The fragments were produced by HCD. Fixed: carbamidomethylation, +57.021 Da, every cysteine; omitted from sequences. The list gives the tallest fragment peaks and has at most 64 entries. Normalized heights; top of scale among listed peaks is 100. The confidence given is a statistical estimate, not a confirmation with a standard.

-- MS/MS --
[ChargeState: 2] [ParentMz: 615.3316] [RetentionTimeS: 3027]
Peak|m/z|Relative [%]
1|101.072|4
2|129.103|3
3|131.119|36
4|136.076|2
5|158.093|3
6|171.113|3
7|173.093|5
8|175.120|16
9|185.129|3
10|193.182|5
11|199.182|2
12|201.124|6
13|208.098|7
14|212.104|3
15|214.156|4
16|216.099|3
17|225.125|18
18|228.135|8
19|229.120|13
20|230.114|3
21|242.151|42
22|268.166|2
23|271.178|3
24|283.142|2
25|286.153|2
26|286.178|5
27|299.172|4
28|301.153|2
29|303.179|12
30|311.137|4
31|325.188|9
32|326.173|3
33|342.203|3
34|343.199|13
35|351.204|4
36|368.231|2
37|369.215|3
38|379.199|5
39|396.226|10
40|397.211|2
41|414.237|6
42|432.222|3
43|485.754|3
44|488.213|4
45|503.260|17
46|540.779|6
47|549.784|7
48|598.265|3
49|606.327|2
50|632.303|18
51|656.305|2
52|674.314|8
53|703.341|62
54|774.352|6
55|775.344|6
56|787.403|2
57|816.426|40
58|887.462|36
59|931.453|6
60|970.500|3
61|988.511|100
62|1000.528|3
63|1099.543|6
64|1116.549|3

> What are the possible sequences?
1. LQTAIAEAEQR (prob. 0.99)

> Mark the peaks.
y9 = 988.511, y6 = 703.341, b2 = 242.151, y7 = 816.426, y8 = 887.462, y5 = 632.303, b2-NH3 = 225.125, y4 = 503.260, y1 = 175.120, b3 = 343.199, y2 = 303.179, b4-H2O = 396.226, b3-H2O = 325.188, y10-H2O 2+ = 549.784, y10-NH3 = 1099.543, b4 = 414.237, int TAI = 286.178, int TA = 173.093, a2 = 214.156, immonium Q = 101.072, y3 = 432.222, int QT = 230.114, int QT-H2O = 212.104, y9-H2O = 970.500, int AI = 185.129, y1-NH3 = 158.093, b3-NH3 = 326.173, y9-H2O 2+ = 485.754, int TAI-H2O = 268.166, y2-NH3 = 286.153, int QTA = 301.153, int QTA-H2O = 283.142, b4-NH3 = 397.211, p-H2O 2+ = 606.327

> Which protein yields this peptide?
Keratin, type II cytoskeletal 79 (KRT79, Q5XKE5), residues 386 to 396; number of other genes with the same peptide: 1.

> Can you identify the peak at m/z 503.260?
The signal at m/z 503.260 is annotated y4: the last 4 residues (AEQR), charge 1+.

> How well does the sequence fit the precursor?
m/z (calc) = 615.3279; error = +6.1 ppm.

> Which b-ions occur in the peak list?
b2, b3 and b4.